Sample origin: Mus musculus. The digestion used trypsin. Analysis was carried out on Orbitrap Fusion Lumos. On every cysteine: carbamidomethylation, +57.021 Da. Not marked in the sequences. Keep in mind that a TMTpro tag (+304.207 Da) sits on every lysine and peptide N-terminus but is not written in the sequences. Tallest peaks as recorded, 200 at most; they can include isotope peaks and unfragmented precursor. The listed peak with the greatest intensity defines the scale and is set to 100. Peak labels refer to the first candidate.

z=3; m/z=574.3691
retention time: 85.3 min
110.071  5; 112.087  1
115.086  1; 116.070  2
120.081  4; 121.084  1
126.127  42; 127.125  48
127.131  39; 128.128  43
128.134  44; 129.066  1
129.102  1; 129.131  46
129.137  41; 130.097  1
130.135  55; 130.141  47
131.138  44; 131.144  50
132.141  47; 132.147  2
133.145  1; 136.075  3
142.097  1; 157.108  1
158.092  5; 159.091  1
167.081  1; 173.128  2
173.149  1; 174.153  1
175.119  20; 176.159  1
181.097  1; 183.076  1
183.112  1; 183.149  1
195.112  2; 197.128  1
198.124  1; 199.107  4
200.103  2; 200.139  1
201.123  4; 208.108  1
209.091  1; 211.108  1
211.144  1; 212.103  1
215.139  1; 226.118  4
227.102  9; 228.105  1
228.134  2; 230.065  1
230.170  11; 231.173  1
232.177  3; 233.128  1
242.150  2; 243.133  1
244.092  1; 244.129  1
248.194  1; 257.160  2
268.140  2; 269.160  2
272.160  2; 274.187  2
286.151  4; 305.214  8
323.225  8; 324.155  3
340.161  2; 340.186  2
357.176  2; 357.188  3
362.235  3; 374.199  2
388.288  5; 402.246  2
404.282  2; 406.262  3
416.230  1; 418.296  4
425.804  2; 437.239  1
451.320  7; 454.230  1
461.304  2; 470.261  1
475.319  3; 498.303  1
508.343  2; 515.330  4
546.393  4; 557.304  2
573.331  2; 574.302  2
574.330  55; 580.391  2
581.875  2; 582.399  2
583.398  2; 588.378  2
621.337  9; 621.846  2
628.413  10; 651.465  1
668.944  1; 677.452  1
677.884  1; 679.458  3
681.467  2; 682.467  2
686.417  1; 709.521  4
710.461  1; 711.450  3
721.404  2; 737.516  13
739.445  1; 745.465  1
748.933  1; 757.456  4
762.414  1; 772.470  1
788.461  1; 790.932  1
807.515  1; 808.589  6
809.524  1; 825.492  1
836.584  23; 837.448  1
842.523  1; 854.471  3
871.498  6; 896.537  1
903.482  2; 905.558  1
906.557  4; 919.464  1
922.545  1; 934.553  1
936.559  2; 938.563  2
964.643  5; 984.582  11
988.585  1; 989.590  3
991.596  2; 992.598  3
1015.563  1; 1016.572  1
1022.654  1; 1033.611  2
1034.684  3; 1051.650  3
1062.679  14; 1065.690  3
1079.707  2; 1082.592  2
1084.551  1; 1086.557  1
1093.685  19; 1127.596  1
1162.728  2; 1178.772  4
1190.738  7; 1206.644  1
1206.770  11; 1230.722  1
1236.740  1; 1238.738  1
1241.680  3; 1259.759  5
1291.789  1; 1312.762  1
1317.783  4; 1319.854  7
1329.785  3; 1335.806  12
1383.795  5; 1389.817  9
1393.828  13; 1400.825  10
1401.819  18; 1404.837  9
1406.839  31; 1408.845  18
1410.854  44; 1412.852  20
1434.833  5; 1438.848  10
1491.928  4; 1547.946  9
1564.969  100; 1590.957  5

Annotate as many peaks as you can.
175.12: y1 | 274.19: y2 | 402.25: y3 | 515.33: y4 | 628.41: y5 | 757.46: y6 | 871.50: y7 | 984.58: y8 | 737.52: b1 | 425.80: b2^2 | 964.64: b3 | 1093.69: b4 | 1206.77: b5 | 1319.85: b6 | 157.11: y1-H2O | 158.09: y1-NH3 | 257.16: y2-NH3 | 498.30: y4-NH3 | 739.45: y6-H2O | 854.47: y7-NH3 | 709.52: a1 | 1065.69: a4 | 1178.77: a5 | 112.09: R-NH3 immonium | 305.21: cleaved tag | 126.13: reporter | 127.13: reporter | 127.13: reporter | 128.13: reporter | 128.13: reporter | 129.13: reporter | 129.14: reporter | 130.14: reporter | 130.14: reporter | 131.14: reporter | 131.14: reporter | 132.14: reporter | 132.15: reporter | 133.15: reporter

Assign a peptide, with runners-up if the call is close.
KLNEILQVR, 0.99